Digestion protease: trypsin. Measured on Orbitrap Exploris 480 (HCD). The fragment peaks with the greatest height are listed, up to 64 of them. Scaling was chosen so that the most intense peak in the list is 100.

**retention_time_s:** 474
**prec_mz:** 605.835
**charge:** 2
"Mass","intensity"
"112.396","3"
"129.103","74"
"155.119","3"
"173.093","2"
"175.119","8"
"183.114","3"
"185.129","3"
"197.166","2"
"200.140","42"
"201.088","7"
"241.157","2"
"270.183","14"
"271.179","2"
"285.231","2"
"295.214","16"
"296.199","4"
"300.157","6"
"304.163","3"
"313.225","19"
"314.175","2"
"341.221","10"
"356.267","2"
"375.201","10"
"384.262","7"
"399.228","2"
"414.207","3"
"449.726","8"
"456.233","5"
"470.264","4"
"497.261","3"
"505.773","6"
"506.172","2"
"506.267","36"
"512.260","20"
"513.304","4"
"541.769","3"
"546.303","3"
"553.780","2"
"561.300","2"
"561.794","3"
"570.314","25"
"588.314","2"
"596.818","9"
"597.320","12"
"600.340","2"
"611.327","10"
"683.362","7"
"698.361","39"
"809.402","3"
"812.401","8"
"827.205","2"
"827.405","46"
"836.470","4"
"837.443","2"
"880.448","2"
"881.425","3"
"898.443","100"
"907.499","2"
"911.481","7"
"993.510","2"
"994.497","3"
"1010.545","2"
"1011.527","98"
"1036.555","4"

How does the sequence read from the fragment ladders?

Taking the precursor at m/z 605.835 with its charge of 2+, we get a neutral mass of 1209.655 Da.

The y ladder begins at 19.018 (water plus a proton) and is read from the C-terminus:
y1 175.119: +156.101 = R
y2 304.163: +129.044 = E
y3 375.201: +71.038 = A
y4 512.260: +137.059 = H
y5 611.327: +99.067 = V
y6 698.361: +87.034 = S
y7 827.405: +129.044 = E
y8 898.443: +71.038 = A
y9 1011.527: +113.084 = L/I
Beyond the last y ion, up to the whole peptide (MH+): 199.14 = tentatively A + K, order unknown

The b series goes from the N-terminus, and its starting value is a proton (1.007):
b2 200.140: +199.133 = tentatively A + K, order unknown
b3 313.225: +113.085 = L/I
b4 384.262: +71.037 = A
b5 513.304: +129.042 = E
b6 600.340: +87.036 = S
b8 836.470: +236.130 = tentatively H + V, order unknown
b9 907.499: +71.029 = A
b10 1036.555: +129.056 = E
What remains between the final b ion and the whole peptide (MH+, less water)? 156.10 = R

These steps get as far as [199.133 Da]LAESVHAER, leaving the gaps open. L stands for leucine or isoleucine, which have the same mass.

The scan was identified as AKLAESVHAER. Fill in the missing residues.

AK weighs 199.132, for the gap of 199.133.
The peptide's calculated mass is 1209.647 Da.

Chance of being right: 99%
Peak annotations: y1 (175.119), y2 (304.163), y3 (375.201), y4 (512.260), y5 (611.327), y6 (698.361), y7 (827.405), y7(2+) (414.207), y8 (898.443), y8(2+) (449.726), y9 (1011.527), y9(2+) (506.267), y10(2+) (570.314), b2 (200.140), b3 (313.225), b4 (384.262), b5 (513.304), b6 (600.340), b8 (836.470), b9 (907.499), b10 (1036.555), y9-H2O (993.510), y9-NH3 (994.497), y9-H2O(2+) (497.261), b2-NH3 (183.114), b3-H2O (295.214), b3-NH3 (296.199), a3 (285.231), a4 (356.267), prec-NH3(2+) (597.320), AE-CO internal (173.093), LA internal (185.129), AE internal (201.088), LAE internal (314.175)